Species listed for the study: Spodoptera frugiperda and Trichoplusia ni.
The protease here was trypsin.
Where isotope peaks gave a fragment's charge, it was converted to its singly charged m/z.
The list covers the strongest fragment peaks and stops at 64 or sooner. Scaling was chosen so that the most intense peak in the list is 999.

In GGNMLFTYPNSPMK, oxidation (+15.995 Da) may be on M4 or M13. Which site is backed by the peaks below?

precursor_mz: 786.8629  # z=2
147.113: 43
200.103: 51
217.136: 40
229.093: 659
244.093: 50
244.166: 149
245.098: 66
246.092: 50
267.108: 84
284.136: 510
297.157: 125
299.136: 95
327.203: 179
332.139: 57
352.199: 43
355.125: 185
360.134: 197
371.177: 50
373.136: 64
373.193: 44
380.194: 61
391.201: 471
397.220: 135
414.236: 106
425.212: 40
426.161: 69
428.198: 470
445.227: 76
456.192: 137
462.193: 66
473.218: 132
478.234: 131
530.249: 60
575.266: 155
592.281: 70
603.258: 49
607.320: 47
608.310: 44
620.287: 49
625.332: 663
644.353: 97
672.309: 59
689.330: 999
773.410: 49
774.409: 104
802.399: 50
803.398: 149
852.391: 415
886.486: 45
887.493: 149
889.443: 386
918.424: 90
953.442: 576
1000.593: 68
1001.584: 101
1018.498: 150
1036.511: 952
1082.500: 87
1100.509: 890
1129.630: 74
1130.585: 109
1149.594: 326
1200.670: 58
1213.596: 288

Take y_6 at 689.330, y_8 at 953.442 and y_9 at 1100.509: this evidence fits M13 and not M4. The modification is on M13: GGNMLFTYPNSPM[Oxidation]K.

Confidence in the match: 99%
What each peak is: 147.11 y_1; 229.09 b_3; 245.10 internal-PM[Oxidation]; 246.09 internal-NM; 299.14 internal-PNS; 327.20 y_3-CH4SO; 332.14 a_4; 360.13 b_4; 373.19 y_3-H2O; 391.20 y_3; 414.24 y_4-CH4SO; 445.23 a_5; 456.19 b_5-NH3; 473.22 b_5; 478.23 y_4; 592.28 y_5; 603.26 b_6-NH3; 620.29 b_6; 625.33 y_6-CH4SO; 672.31 y_6-NH3; 689.33 y_6; 852.39 y_7; 889.44 y_8-CH4SO; 953.44 y_8; 1036.51 y_9-CH4SO; 1082.50 y_9-H2O; 1100.51 y_9; 1149.59 y_10-CH4SO; 1213.60 y_10